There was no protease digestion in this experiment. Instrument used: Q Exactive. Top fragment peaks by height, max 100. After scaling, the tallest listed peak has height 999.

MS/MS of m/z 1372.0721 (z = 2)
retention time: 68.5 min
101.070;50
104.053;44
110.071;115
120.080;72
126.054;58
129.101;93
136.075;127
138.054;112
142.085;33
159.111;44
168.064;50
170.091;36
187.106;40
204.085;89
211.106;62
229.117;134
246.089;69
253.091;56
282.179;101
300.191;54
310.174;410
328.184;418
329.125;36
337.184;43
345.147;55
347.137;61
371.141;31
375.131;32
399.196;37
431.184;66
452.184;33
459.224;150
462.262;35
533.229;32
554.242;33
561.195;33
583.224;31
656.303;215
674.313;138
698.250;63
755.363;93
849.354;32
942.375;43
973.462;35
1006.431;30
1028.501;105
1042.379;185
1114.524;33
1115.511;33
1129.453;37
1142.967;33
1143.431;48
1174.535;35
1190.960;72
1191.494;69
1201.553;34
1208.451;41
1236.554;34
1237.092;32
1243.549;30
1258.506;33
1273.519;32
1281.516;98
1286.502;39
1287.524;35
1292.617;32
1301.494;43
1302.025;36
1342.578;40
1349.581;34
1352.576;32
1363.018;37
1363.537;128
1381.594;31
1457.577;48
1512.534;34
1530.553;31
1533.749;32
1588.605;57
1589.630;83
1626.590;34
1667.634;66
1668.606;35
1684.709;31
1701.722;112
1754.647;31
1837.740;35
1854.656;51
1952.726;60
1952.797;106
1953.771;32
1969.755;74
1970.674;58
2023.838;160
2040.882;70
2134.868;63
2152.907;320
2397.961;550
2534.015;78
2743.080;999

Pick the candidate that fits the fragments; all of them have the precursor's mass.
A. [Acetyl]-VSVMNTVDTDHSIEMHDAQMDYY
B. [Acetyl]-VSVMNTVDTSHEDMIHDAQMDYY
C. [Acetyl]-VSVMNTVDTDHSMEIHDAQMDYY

Answer B: [Acetyl]-VSVMNTVDTSHEDMIHDAQMDYY. The matched b and y ions number 12 for A, 15 for B and 12 for C.

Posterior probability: 99%
Labelled peaks: Q immonium 101.070; M immonium 104.053; H immonium 110.071; Y immonium 136.075; b1 142.085; internal-SV-CO 159.111; internal-SV 187.106; b2-H2O 211.106; b2 229.117; internal-MN 246.089; internal-HD 253.091; a3 300.191; b3-H2O 310.174; b3 328.184; internal-MNT-H2O 329.125; y2 345.147; internal-MNT 347.137; internal-QMD 375.131; internal-HDAQ 452.184; b4 459.224; b6-H2O 656.303; b6 674.313; b7-H2O 755.363; y8 1042.379; y19²⁺ 1142.967; b21-NH3²⁺ 1191.494; y20²⁺ 1208.451; b22²⁺ 1281.516; y10 1286.502; y22²⁺ 1301.494; b12 1342.578; prec-NH3²⁺ 1363.537; y12 1530.553; y13 1667.634; b15-NH3 1684.709; b15 1701.722; y14 1754.647; y15-H2O 1837.740; y16-H2O 1952.726; b19-H2O 2134.868; b19 2152.907; y20-H2O 2397.961